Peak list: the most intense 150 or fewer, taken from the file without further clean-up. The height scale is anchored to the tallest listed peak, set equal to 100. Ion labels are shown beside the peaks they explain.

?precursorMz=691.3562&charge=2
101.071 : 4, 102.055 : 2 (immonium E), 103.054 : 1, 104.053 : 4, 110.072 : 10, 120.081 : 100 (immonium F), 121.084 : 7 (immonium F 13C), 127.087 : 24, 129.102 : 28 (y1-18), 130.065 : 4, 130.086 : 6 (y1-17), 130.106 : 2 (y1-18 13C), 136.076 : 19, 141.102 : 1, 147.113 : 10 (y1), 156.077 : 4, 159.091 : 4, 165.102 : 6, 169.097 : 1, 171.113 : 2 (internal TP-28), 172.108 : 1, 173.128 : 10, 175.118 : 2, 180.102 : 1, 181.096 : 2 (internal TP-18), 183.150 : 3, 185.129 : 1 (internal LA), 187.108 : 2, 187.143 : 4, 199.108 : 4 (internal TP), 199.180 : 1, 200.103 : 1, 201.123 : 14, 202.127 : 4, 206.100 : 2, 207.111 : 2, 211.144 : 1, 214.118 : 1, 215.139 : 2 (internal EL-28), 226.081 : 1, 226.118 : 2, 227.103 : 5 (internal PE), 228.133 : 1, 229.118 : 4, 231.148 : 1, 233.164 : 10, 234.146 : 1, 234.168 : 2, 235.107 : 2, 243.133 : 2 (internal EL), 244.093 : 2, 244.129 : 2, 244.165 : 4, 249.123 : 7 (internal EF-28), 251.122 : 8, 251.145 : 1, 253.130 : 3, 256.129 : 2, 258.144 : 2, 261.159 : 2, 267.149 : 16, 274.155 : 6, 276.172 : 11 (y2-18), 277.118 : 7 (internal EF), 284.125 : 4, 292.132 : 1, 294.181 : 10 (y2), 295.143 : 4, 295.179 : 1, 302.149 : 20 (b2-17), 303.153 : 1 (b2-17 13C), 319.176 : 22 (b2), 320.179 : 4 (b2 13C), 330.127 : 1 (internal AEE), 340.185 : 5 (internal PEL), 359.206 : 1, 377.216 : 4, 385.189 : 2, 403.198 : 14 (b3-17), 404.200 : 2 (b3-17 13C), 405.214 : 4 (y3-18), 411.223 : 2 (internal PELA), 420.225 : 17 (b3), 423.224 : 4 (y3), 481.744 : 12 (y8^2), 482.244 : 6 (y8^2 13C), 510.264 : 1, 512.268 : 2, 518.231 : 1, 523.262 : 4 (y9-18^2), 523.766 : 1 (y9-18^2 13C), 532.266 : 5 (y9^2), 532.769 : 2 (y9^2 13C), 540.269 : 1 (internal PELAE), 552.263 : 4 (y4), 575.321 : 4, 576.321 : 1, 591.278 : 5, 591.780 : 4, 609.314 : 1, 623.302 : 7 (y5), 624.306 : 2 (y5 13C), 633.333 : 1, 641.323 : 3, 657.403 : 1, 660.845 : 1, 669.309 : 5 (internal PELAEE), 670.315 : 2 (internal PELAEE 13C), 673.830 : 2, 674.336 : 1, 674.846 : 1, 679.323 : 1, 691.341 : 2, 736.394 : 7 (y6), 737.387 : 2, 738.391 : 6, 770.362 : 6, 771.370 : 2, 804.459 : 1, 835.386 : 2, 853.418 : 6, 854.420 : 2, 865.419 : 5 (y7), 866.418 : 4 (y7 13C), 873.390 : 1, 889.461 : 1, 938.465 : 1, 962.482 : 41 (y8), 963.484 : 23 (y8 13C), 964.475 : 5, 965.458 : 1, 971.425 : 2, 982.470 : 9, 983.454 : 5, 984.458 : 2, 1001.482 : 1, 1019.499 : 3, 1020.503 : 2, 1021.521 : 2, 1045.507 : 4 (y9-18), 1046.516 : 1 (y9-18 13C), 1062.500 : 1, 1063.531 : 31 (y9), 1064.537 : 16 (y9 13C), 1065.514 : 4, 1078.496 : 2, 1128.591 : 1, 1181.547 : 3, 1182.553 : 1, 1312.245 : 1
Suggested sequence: [+43.0058]-FKTPELAEEFK, probability 98%
Modified residues: carbamylation on the N-terminus; Formula: C64H96N14O20; Matched intensity: 60%; Backbone bonds with an ion: 9 of 10

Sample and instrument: Organism(s): Homo sapiens. Recorded for this sample: strain: LoVo. The spectra were recorded with HCD fragmentation.